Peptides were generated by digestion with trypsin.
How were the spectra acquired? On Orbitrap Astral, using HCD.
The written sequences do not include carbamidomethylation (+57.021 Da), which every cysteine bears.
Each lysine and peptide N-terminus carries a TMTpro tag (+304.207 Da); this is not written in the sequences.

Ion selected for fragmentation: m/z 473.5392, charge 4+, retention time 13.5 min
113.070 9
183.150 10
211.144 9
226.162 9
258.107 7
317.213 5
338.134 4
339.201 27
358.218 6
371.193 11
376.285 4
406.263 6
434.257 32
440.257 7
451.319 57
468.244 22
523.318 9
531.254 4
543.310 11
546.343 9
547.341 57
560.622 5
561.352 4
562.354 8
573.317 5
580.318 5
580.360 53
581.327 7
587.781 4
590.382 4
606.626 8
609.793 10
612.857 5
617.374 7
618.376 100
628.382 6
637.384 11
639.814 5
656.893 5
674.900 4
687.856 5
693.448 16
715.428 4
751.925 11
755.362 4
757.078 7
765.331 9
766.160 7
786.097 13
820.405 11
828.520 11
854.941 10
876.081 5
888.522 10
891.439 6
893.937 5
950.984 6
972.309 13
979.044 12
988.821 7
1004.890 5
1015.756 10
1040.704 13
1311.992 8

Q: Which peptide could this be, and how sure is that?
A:
1) ELAPLQELIEK (confidence 99%)

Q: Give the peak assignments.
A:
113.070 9 unknown
183.150 10 int. PL-CO
211.144 9 int. PL
226.162 9 y1++
258.107 7 int. QE
317.213 5 unknown
338.134 4 unknown
339.201 27 int. PLQ
358.218 6 unknown
371.193 11 int. LQE
376.285 4 unknown
406.263 6 a1
434.257 32 b1
440.257 7 unknown
451.319 57 y1
468.244 22 int. PLQE
523.318 9 y6-H2O++
531.254 4 unknown
543.310 11 unknown
546.343 9 unknown
547.341 57 b2
560.622 5 unknown
561.352 4 unknown
562.354 8 y2-H2O
573.317 5 unknown
580.318 5 unknown
580.360 53 y2
581.327 7 int. PLQEL
587.781 4 unknown
590.382 4 a3
606.626 8 unknown
609.793 10 unknown
612.857 5 unknown
617.374 7 unknown
618.376 100 b3
628.382 6 y8-H2O++
637.384 11 y8++
639.814 5 unknown
656.893 5 unknown
674.900 4 unknown
687.856 5 unknown
693.448 16 y3
715.428 4 b4
751.925 11 unknown
755.362 4 unknown
757.078 7 unknown
765.331 9 unknown
766.160 7 unknown
786.097 13 unknown
820.405 11 unknown
828.520 11 b5
854.941 10 unknown
876.081 5 unknown
888.522 10 unknown
891.439 6 unknown
893.937 5 unknown
950.984 6 unknown
972.309 13 unknown
979.044 12 unknown
988.821 7 unknown
1004.890 5 unknown
1015.756 10 unknown
1040.704 13 unknown
1311.992 8 unknown

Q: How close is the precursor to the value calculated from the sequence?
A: The calculated value is m/z 473.5404, and the resulting error is -2.4 ppm.

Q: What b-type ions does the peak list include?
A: b1, b2, b3, b4 and b5.

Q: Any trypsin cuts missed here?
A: None present.